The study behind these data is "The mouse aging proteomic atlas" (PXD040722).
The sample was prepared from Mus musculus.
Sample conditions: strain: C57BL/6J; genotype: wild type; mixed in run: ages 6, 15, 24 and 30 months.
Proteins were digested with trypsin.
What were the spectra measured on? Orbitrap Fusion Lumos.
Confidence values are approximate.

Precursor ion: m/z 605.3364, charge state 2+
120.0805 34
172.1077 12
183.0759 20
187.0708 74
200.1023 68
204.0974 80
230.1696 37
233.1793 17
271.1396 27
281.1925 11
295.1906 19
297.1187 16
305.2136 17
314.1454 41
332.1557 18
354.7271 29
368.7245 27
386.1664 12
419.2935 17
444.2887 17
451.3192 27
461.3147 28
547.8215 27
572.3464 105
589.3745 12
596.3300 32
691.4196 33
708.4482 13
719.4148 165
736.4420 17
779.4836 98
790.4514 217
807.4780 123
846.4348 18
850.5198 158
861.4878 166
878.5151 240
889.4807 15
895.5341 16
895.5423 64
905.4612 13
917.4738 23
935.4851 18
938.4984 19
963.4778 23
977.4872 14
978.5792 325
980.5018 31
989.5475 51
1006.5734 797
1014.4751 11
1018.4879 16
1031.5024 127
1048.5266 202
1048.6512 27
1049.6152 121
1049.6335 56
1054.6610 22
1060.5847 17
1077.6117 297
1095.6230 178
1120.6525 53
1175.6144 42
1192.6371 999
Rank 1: [TMTpro]-RQFAAQAN
Certainty: confident
Molecular formula: C46[13C]7H85N15[15N]2O15; Share of listed intensity explained: 60%; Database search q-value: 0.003; Peptide ends: one end was not made by the enzyme; Stretches of unproven order: none
Peaks accounted for:
* 120.0805 = imm(F)
* 172.1077 = internal AQ-CO
* 187.0708 = y2-NH3
* 200.1023 = internal AQ
* 204.0974 = y2
* 271.1396 = internal AAQ
* 305.2136 = cleaved tag
* 314.1454 = y3-H2O
* 332.1557 = y3
* 386.1664 = y4-NH3
* 461.3147 = b1
* 572.3464 = b2-NH3
* 589.3745 = b2
* 596.3300 = prec-H2O^2
* 708.4482 = a3
* 719.4148 = b3-NH3
* 736.4420 = b3
* 779.4836 = a4
* 790.4514 = b4-NH3
* 807.4780 = b4
* 850.5198 = a5
* 861.4878 = b5-NH3
* 878.5151 = b5
* 978.5792 = a6
* 989.5475 = b6-NH3
* 1006.5734 = b6
* 1049.6152 = a7
* 1060.5847 = b7-NH3
* 1077.6117 = b7